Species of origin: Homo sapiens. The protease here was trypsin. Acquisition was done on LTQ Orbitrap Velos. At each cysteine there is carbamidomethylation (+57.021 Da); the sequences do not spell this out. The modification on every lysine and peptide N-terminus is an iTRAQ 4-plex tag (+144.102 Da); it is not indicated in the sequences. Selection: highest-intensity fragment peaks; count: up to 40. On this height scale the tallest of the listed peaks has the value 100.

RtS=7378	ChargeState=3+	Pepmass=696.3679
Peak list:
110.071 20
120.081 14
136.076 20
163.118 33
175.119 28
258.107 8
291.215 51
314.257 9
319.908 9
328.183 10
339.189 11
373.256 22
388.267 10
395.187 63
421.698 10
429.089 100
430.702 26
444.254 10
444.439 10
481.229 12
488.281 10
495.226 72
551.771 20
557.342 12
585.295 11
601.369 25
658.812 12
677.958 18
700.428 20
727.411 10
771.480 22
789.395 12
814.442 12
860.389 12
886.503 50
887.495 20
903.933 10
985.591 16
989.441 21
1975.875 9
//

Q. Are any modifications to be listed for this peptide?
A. No, none to report.

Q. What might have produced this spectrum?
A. GHYTEGAELVDAVLDVVR [0.99]

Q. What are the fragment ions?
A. imm(H) 110.071; imm(Y) 136.076; y1 175.119; internal EGA 258.107; b2 339.189; y3 373.256; b6(2+) 395.187; b7-H2O(2+) 421.698; b7(2+) 430.702; y4 488.281; b8(2+) 495.226; b9(2+) 551.771; b4-H2O 585.295; y5 601.369; b11(2+) 658.812; y6 700.428; y7 771.480; b7 860.389; y8 886.503; b8 989.441

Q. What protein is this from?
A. Tubulin beta-4A chain (TUBB4A, P04350), residues 104 to 121 (shared; other genes: 1).

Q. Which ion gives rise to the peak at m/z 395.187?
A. The signal at m/z 395.187 is annotated b6(2+): the first 6 residues (GHYTEG), charge 2+.

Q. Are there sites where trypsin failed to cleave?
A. Missed sites: 0.